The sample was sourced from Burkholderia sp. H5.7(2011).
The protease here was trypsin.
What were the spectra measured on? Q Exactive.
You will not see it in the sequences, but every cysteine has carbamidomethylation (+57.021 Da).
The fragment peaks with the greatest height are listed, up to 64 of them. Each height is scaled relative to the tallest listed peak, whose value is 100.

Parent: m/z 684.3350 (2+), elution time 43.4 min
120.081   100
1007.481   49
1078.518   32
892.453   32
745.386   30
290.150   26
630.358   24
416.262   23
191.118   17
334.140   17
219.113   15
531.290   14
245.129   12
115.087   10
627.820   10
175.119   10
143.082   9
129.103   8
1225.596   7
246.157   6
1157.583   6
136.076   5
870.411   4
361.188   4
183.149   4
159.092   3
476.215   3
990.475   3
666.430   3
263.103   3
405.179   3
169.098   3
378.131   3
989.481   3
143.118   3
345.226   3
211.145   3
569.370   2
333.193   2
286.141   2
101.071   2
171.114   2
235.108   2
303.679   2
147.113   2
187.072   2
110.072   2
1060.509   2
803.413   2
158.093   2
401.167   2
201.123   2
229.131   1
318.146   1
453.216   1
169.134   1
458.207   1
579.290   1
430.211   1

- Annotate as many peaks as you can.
  175.12  y1 +R
246.16  y2 +A
345.23  y3 +V
416.26  y4 +A
531.29  y5 +D
630.36  y6 +V
745.39  y7 +D
892.45  y8 +F
1007.48  y9 +D
1078.52  y10 +A
1225.60  y11 +F
143.08  b2 +AA
290.15  b3 +F
361.19  b4 +A
476.22  b5 +D
158.09  y1-NH3
229.13  y2-NH3
1060.51  y10-H2O
458.21  b5-H2O
115.09  a2
333.19  a4
143.12  int AV-CO
171.11  int AV
187.07  int AD
191.12  int AF-CO
219.11  int AF
235.11  int DF-CO
263.10  int DF
286.14  int VDA
334.14  int FAD
378.13  int DFD
401.17  int DVDA
405.18  int AFAD
120.08  F immonium

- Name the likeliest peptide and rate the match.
  AAFADFDVDAVAR
Match probability: 0.99

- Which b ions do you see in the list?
  b2, b3, b4 and b5.